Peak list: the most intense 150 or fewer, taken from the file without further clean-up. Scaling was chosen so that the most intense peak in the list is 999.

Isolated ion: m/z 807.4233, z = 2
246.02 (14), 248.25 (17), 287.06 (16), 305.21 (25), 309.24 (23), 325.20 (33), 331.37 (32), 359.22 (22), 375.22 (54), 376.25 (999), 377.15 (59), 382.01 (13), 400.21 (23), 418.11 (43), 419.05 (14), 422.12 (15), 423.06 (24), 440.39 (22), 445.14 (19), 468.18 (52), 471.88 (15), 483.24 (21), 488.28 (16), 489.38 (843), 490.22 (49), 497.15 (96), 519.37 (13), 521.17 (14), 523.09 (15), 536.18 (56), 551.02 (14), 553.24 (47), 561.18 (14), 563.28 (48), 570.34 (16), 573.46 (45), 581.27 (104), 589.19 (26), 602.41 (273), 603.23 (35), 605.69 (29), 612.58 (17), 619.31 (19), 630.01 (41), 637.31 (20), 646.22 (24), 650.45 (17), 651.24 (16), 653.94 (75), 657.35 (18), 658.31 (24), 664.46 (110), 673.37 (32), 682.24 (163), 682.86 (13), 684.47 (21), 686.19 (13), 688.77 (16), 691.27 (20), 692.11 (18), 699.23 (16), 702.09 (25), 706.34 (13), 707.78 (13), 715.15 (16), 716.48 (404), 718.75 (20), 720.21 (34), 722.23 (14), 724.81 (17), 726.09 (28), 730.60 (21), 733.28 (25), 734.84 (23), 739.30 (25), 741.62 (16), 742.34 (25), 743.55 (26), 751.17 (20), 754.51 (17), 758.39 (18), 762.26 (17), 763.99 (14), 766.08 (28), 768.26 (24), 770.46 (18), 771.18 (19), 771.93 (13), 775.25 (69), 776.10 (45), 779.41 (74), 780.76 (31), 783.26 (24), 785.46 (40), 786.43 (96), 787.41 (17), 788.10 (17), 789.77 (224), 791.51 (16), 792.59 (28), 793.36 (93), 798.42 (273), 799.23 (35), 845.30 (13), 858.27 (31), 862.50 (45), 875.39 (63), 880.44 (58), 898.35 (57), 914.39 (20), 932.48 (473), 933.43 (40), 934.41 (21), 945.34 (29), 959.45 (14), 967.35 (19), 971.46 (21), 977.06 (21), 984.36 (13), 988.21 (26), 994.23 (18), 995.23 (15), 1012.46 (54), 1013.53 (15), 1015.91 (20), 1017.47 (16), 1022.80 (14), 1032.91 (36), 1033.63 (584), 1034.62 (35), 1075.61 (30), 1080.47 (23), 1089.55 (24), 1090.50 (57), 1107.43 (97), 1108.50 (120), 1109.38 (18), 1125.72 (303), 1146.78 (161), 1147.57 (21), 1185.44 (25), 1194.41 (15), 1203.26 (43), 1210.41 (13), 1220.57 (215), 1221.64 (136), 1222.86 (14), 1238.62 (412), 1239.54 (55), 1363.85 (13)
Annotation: 376.25 (y1 +K(tmt)); 489.38 (y2 +I); 602.41 (y3 +L); 716.48 (y4 +N); 932.48 (y6 +ES); 1033.63 (y7 +T); 1146.78 (y8 +L); 468.18 (b4); 581.27 (b5 +L); 682.24 (b6 +T); 898.35 (b8 +ES); 1012.46 (b9 +N); 1238.62 (b11 +LI); 359.22 (y1-17); 786.43 (y5-17); 563.28 (b5-18); 793.36 (b7-18); 880.44 (b8-18); 1107.43 (b10-18); 1108.50 (b10-17); 1220.57 (b11-18); 553.24 (a5); 798.42 (prec-18^2+); 377.15 (y1 isotope); 490.22 (y2 isotope); 603.23 (y3 isotope); 787.41 (y5-17 isotope); 933.43 (y6 isotope); 1013.53 (b9 isotope); 1034.62 (y7 isotope); 1109.38 (b10-17 isotope); 1221.64 (b11-18 isotope); 1239.54 (b11 isotope)
Top hit: YSGC(cam)LTESNLIK(tmt)
Confidence: confident, 99%
Molecular formula: C67[13C]4H117N16[15N]O23S
Precursor mass error: -0.8 ppm
Explained intensity: 64%
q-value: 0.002
Protein: Protein-glutamine gamma-glutamyltransferase 2 (Tgm2, P21981)

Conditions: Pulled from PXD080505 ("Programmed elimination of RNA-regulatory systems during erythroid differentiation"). The study covers Homo sapiens and Mus musculus. The sample: material: sorted blood reticulocytes; method: TMT multiplexed, SPS-MS3 with FAIMS; fraction: BPRP fraction 12. Digest: trypsin. Fragmented by CID. MS2 resolution: low (0.5 m/z tolerance).